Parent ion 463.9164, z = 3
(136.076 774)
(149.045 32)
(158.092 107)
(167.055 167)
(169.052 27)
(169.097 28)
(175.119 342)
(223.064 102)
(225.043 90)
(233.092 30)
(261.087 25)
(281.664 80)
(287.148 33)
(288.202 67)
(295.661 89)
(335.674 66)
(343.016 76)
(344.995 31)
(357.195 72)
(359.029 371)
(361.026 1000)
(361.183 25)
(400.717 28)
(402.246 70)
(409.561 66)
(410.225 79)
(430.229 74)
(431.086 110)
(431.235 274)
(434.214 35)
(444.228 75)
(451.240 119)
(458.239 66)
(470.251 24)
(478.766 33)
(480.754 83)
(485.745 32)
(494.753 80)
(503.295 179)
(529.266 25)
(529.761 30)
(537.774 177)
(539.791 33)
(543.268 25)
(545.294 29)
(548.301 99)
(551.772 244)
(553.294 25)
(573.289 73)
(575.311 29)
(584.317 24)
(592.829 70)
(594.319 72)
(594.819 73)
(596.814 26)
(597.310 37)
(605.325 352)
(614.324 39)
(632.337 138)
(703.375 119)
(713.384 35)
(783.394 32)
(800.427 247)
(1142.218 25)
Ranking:
  YNRRPAETNLR (near certain)
Calculated mass: 1388.7273 Da | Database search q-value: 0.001 | Protein: Glutamine synthetase (GLUL, P15104) | Location: 104-114 | Residues whose order the peaks leave open: N2-R3
Assigned peaks:
136.076  imm. Y
158.092  y1-NH3
169.097  internal-PA
175.119  y1
261.087  b2-NH3
287.148  b4-NH3++
288.202  y2
295.661  b4++
335.674  b5-NH3++
400.717  y7++
402.246  y3
409.561  y10+++
434.214  b3
444.228  b7++
458.239  prec-NH3+++
470.251  y8-NH3++
478.766  y8++
485.745  b8-H2O++
494.753  b8++
503.295  y4
548.301  y9-NH3++
551.772  b9++
573.289  b4-NH3
605.325  y10-NH3++
614.324  y5-H2O
632.337  y5
703.375  y6
783.394  y7-NH3
800.427  y7

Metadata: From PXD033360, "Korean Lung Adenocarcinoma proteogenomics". The sample comes from Homo sapiens. Proteogenomic study of lung adenocarcinoma in never-smokers lacking EGFR and ALK alterations, integrating genome, transcriptome and TMT-based proteome and phosphoproteome of tumors and adjacent normal tissue. Tumors were classified into proliferation, immune, angiogenesis and metabolism subgroups with distinct outcomes. Each run is one high-pH fraction of a TMT 10-plex set mixing several patients' samples. Recorded for this sample: material: lung tissue; clinical group: never-smoker lung adenocarcinoma without EGFR or ALK alteration; extract: tryptic peptides, high-pH reversed-phase fraction, global proteome; fraction: 17. Protease: trypsin. Instrument and fragmentation method: Q Exactive, HCD.